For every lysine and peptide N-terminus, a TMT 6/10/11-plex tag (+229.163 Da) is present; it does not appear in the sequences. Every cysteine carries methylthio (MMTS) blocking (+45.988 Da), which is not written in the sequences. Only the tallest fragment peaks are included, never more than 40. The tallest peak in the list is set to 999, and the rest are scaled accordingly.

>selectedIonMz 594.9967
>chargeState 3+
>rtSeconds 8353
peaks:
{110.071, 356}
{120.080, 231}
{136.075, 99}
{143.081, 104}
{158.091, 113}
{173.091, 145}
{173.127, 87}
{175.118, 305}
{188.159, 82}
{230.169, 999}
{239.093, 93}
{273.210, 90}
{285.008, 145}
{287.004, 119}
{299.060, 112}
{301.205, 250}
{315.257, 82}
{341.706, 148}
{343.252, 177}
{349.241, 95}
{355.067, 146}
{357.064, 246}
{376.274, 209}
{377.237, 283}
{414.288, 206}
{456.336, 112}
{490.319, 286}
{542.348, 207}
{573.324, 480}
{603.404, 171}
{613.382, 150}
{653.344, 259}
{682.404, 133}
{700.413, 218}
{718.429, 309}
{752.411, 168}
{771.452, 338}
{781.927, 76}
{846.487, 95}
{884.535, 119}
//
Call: FLLDQNAVNINHR
Confidence: near certain
Could also be: none close
Elemental formula: C76[13C]4H128N23[15N]O22 | Monoisotopic mass: 1781.9740 Da | Precursor mass error: -3.2 ppm | Matched intensity: 48% | Bond coverage: 8 of 12 | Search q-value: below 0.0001 | Residues whose order the peaks leave open: N6-A7, N9-H12
Annotation: imm(H) (110.07), imm(F) (120.08), y1-NH3 (158.09), y1 (175.12), cleaved tag (230.17), a1 (349.24), b1 (377.24), b2 (490.32), b3 (603.40), y5 (653.34), b4-H2O (700.41), b4 (718.43), y6 (752.41), b5 (846.49)

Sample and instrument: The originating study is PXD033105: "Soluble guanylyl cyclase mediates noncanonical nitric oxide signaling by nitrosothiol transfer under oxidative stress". Organisms in this study: Mus musculus and Rattus norvegicus. The digest was prepared with trypsin. Tandem mass spectra were obtained on Q Exactive HF.